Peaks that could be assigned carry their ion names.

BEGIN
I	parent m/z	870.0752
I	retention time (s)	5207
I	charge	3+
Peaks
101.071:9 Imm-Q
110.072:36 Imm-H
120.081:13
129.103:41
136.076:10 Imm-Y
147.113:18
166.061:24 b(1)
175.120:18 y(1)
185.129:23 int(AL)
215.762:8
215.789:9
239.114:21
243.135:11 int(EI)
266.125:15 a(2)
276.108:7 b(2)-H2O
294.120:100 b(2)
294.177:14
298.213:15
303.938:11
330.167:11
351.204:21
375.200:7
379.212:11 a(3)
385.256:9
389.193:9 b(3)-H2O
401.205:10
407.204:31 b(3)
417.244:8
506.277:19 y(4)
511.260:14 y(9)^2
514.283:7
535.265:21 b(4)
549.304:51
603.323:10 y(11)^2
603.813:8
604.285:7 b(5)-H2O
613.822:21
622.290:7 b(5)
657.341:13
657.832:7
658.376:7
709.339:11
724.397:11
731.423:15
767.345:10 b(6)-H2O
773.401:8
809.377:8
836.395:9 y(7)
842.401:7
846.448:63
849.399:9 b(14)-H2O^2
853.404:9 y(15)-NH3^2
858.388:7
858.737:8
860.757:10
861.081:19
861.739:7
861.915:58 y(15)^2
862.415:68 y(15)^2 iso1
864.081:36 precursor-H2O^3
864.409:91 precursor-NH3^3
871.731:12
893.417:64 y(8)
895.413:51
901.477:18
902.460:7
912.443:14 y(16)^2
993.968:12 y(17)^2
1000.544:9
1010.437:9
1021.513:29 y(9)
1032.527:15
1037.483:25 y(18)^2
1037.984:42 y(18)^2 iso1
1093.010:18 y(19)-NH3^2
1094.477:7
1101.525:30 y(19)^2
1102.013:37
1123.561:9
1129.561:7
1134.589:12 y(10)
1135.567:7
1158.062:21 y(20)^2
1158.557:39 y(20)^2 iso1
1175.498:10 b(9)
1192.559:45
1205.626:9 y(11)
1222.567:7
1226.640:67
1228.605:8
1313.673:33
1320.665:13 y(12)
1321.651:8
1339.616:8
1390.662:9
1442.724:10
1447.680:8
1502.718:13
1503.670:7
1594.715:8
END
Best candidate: [Formyl]-HQIQSYTC[Carbamidomethyl]EIDALKGTNDSLMR - highly likely, 90%
Monoisotopic mass: 2607.2057 Da | Error: -0.8 ppm | Taxon: Mus musculus

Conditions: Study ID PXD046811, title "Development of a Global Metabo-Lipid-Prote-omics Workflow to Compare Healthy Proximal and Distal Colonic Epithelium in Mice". The sample was sourced from Mus musculus. The sample: genotype: wild type; health: healthy. Proteins were subjected to digestion with trypsin. Recorded with HCD fragmentation (instrument: Q Exactive HF-X).